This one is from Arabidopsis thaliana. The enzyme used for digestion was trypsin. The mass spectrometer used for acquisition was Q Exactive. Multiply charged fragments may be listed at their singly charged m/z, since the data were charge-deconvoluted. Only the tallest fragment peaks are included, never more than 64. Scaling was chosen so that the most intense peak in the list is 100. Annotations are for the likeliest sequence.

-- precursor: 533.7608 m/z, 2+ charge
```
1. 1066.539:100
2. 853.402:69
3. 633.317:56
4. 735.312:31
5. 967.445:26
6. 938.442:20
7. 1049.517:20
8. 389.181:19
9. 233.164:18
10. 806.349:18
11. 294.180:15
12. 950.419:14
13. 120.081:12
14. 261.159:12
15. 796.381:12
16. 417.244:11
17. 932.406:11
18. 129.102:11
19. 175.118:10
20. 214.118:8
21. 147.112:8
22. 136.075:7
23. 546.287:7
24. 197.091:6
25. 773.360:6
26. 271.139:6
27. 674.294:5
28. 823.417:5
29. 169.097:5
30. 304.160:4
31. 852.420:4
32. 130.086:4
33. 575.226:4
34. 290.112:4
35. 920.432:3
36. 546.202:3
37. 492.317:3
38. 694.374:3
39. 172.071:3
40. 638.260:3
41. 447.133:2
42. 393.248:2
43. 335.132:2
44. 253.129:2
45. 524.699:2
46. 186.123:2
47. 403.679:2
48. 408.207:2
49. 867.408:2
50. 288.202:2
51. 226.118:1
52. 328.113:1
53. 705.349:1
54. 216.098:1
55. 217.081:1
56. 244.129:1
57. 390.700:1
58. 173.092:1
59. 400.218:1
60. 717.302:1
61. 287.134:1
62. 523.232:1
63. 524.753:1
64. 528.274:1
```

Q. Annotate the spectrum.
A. 175.118 y1 +R, 304.160 y2 +E, 417.244 y3 +I, 546.287 y4 +E, 633.317 y5 +S, 796.381 y6 +Y, 853.402 y7 +G, 967.445 y8 +N, 214.118 b2 +VN, 271.139 b3 +G, 287.134 y2-NH3, 400.218 y3-NH3, 528.274 y4-H2O, 950.419 y8-NH3, 197.091 b2-NH3, 253.129 b3-H2O, 186.123 a2, 524.753 prec-H2O^2, 335.132 int(NGY), 136.075 Imm-Y

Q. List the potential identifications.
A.
  VNGYSEIER - 0.99

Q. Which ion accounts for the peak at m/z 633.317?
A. m/z: 633.317 | Ion: y5 | Description: the last 5 residues (SEIER), charge 1+

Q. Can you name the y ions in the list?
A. y1, y2, y3, y4, y5, y6, y7 and y8.